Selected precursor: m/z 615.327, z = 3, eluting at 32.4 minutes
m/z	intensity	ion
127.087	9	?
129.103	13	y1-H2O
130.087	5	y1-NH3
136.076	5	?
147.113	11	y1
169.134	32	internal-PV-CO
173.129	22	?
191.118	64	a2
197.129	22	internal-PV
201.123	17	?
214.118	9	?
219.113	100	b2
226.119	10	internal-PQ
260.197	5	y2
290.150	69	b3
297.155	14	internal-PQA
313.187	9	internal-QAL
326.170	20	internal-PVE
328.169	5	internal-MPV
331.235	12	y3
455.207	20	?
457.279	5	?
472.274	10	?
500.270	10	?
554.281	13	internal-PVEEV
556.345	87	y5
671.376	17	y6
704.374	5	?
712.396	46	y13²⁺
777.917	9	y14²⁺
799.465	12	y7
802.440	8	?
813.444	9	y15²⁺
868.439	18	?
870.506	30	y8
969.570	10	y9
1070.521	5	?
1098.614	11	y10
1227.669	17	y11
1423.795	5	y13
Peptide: FAAMPVEEVAKDPQALK
Est. probability: 0.99
Mods: none
Molecular formula: C83H134N20O25S
Calculated mass: 1842.9550 Da
Backbone bonds with an ion: 13 of 16
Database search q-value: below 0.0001
Residues whose order the peaks leave open: F1-A2, P5-V6, P13-Q14

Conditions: The digestion used trypsin. Instrument = Q Exactive.